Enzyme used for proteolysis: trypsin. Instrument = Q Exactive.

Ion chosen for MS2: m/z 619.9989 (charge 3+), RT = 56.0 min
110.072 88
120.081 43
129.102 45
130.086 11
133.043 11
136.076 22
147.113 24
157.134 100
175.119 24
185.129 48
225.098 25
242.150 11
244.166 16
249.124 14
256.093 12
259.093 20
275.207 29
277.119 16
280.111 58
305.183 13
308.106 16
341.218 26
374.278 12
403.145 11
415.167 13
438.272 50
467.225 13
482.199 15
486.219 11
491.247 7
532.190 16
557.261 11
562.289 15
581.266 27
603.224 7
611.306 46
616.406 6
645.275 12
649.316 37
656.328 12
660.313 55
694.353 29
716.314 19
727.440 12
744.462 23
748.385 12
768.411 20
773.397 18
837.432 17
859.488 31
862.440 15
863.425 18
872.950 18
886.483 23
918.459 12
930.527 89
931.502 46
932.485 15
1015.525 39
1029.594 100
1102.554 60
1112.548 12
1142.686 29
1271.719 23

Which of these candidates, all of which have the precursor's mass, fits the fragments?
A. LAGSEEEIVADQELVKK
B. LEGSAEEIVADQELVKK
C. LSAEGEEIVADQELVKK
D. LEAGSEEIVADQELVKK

LAGSEEEIVADQELVKK, candidate A. Totals of matched b and y ions: 15 for A, 12 for B, 12 for C and 12 for D.

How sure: 99%
Annotation:
129.102  y1-H2O
130.086  y1-NH3
147.113  y1
157.134  a2
185.129  b2
242.150  b3
275.207  y2
374.278  y3
403.145  internal-GSEE
486.219  internal-DQEL
616.406  y5
716.314  b7
727.440  y6-NH3
744.462  y6
837.432  y15^2+
859.488  y7
872.950  y16^2+
930.527  y8
1029.594  y9
1142.686  y10
1271.719  y11